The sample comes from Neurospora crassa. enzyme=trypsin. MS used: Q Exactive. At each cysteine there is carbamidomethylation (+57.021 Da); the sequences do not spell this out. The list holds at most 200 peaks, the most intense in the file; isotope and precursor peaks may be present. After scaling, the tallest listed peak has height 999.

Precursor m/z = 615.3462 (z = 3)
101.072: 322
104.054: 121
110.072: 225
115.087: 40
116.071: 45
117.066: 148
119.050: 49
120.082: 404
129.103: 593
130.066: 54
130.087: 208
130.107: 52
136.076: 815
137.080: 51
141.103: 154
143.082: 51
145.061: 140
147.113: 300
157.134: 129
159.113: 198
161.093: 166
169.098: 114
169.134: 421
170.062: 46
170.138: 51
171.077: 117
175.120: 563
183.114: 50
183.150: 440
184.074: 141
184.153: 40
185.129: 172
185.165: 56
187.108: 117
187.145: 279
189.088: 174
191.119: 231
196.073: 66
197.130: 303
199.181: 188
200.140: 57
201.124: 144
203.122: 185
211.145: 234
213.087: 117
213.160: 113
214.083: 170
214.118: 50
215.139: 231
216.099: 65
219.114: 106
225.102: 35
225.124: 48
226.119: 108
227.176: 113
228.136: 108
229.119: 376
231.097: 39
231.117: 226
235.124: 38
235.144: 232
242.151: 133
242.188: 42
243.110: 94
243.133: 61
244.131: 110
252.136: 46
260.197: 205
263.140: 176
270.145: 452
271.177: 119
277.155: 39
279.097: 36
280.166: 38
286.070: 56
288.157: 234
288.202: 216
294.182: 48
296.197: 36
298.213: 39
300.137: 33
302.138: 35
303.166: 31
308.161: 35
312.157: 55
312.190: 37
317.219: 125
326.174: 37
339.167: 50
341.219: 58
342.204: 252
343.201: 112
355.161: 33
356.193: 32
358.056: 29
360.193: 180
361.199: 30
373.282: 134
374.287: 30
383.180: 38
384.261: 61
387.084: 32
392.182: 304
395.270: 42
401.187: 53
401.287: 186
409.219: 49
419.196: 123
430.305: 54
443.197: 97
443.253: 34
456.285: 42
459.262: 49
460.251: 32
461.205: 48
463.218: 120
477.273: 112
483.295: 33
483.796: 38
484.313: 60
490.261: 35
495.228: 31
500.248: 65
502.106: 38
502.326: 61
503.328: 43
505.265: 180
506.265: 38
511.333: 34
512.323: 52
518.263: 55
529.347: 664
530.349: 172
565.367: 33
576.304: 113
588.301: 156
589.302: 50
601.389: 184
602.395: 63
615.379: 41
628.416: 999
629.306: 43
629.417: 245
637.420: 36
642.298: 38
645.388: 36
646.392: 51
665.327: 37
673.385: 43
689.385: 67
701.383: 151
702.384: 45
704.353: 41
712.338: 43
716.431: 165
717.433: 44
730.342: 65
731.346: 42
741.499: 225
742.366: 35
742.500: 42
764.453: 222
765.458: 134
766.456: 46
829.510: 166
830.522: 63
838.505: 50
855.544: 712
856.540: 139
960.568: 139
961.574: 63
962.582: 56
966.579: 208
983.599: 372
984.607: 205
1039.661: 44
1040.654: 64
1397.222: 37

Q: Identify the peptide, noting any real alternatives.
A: TSVMVETIQNLVQLIR
Probability: 99%

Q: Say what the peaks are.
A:
m/z 628.42: y5
m/z 855.54: y7
m/z 529.35: y4
m/z 175.12: y1
m/z 270.15: b3-H2O
m/z 983.60: y8
m/z 101.07: Q immonium
m/z 629.42: y5 13C
m/z 288.16: b3
m/z 741.50: y6
m/z 288.20: y2
m/z 966.58: y8-NH3
m/z 984.61: y8 13C
m/z 401.29: y3
m/z 189.09: b2
m/z 530.35: y4 13C
m/z 161.09: a2
m/z 856.54: y7 13C
m/z 419.20: b4
m/z 104.05: M immonium
m/z 271.18: y2-NH3
m/z 171.08: b2-H2O
m/z 343.20: internal-TIQ
m/z 500.25: b5-H2O
m/z 730.34: b7-H2O
m/z 384.26: y3-NH3
m/z 341.22: internal-LVQ
m/z 518.26: b5
m/z 401.19: b4-H2O
m/z 512.32: y4-NH3
m/z 838.51: y7-NH3
m/z 461.21: internal-MVET
m/z 629.31: b6-H2O
m/z 731.35: b7-H2O 13C
m/z 742.50: y6 13C
m/z 483.80: y8-NH3++
m/z 443.25: internal-VETI
m/z 511.33: y4-H2O
m/z 356.19: internal-IQN

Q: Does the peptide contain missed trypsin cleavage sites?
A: No, none.

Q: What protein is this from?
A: Spa2-like protein (spa2, V5IQM7), residues 758 to 773.

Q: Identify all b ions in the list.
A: b2, b3, b4 and b5.